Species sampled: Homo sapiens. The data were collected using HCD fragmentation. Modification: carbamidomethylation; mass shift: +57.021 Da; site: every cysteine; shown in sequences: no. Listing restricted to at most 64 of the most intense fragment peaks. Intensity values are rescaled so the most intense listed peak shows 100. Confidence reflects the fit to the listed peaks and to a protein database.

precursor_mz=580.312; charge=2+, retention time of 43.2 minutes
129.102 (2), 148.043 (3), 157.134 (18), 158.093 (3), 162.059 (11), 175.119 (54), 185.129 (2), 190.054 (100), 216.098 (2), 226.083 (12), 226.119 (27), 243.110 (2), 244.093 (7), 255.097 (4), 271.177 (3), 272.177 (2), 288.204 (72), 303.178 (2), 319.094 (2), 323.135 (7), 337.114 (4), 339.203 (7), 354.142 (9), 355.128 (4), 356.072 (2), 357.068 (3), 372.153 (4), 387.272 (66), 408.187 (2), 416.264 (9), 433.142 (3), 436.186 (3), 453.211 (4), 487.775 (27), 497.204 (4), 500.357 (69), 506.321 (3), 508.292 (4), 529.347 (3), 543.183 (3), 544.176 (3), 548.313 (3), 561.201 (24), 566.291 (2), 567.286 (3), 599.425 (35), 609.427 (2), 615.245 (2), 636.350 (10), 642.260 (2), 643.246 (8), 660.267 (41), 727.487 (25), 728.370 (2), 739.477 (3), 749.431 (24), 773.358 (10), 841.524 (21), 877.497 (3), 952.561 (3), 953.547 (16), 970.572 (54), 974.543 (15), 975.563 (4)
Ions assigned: b1 190.054 | y2 288.204 | y4 500.357 | y3 387.272 | y1 175.119 | y8 970.572 | b5 660.267 | y5 599.425 | y6 727.487 | b4 561.201 | y7 841.524 | y8-NH3 953.547 | int. EN-H2O 226.083 | a1 162.059 | b6 773.358 | int. ENQ-H2O 354.142 | b5-NH3 643.246 | int. EN 244.093 | int. ENQ 372.153 | b2-CH4SO 255.097 | b4-CH4SO 497.204 | precursor-CH4SO++ 548.313 | y2-NH3 271.177 | b3 433.142 | b4-NH3 544.176 | y1-NH3 158.093 | y8-H2O 952.561 | b4-H2O 543.183 | b5-H2O 642.260 | b2 319.094 | int. EN-CO 216.098 | int. NQ 243.110
Proposed peptide: [Acetyl]-M[Oxidation]ENQVLVIR 0.99
Modified residues: acetylation on the N-terminus and oxidation on M1
Molecular formula: C49H86N14O16S
Backbone bonds with an ion: 8 of 8
Source protein: Dual specificity mitogen-activated protein kinase kinase 5 (MAP2K5, Q13163)
Protein positions: 12-20
Organism: Homo sapiens
Stretches of unproven order: none